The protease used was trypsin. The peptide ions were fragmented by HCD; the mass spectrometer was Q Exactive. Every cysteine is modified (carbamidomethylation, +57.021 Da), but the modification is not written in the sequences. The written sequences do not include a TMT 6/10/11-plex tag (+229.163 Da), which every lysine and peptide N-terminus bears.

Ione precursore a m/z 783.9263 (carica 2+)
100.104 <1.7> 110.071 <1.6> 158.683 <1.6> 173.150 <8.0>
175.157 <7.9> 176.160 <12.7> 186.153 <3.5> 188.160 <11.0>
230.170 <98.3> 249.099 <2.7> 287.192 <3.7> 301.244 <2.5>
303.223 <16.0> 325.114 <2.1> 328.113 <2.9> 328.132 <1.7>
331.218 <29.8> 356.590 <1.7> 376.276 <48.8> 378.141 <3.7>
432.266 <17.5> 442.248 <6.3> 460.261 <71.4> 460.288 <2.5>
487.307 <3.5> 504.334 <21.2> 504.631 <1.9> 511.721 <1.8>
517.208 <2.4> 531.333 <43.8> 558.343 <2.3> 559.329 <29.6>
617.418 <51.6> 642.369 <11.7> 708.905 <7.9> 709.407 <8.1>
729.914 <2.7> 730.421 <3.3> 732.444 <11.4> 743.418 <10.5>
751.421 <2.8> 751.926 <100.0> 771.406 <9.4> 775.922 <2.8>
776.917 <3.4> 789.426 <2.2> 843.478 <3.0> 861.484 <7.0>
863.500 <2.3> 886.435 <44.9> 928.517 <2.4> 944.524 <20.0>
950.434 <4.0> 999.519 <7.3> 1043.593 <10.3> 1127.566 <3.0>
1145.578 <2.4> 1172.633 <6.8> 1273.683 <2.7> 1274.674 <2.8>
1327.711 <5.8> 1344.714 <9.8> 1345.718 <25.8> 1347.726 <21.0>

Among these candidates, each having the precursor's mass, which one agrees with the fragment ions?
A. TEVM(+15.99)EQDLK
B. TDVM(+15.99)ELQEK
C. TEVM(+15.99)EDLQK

C, that is, TEVM(+15.99)EDLQK.

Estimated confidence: 99%
Fragment ions:
751.926	precursor-CH4SO++
230.170	intact tag
460.261	b2
617.418	y3
376.276	y1
886.435	b6-CH4SO
531.333	a3
331.218	b1
559.329	b3
504.334	y2
944.524	y6-CH4SO
432.266	a2
303.223	a1
642.369	b4-CH4SO
732.444	y4
1043.593	y7-CH4SO
771.406	b5-CH4SO
999.519	b7-CH4SO
861.484	y5
1172.633	y8-CH4SO
442.248	b2-H2O
950.434	b6
487.307	y2-NH3
843.478	y5-H2O